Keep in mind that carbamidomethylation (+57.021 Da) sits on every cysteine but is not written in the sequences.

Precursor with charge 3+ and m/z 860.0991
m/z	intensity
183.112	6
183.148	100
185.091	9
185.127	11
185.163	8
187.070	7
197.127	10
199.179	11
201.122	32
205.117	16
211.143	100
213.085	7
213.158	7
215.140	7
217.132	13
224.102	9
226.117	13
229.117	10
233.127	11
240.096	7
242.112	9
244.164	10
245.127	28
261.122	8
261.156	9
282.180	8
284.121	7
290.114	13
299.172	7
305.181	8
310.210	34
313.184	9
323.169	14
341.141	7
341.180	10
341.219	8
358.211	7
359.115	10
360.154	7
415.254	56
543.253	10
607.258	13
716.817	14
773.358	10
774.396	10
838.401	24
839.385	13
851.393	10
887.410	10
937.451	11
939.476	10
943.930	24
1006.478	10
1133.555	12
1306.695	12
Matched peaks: 205.117 = y2 +VS; 415.254 = y4 +PI; 290.114 = b3 +AAM(+15.99); 607.258 = b6 +M(+15.99)GI; 716.817 = b14++; 773.358 = b15++ +L; 851.393 = b17++ +GV; 226.117 = b3-CH4SO; 543.253 = b6-CH4SO; 943.930 = b19-NH3++
Possible peptides: {"AAM(+15.99)M(+15.99)GITGMITHNALGVDSLFPIVS": 0.80, "AAM(+15.99)MGITGM(+15.99)ITHNALGVDSLFPIVS": 0.10}
Same sequence; the site is what is uncertain.
Protein: Uncharacterized protein (PANT1444_LOCUS9088, A0A7S0HJG8) | Residues: 131-155 | Taxon: Phaeocystis antarctica

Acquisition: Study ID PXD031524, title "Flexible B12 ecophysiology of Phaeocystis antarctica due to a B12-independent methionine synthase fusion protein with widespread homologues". Source organism: Phaeocystis antarctica. Enzymatic digestion was performed using trypsin. Instrument | Q Exactive.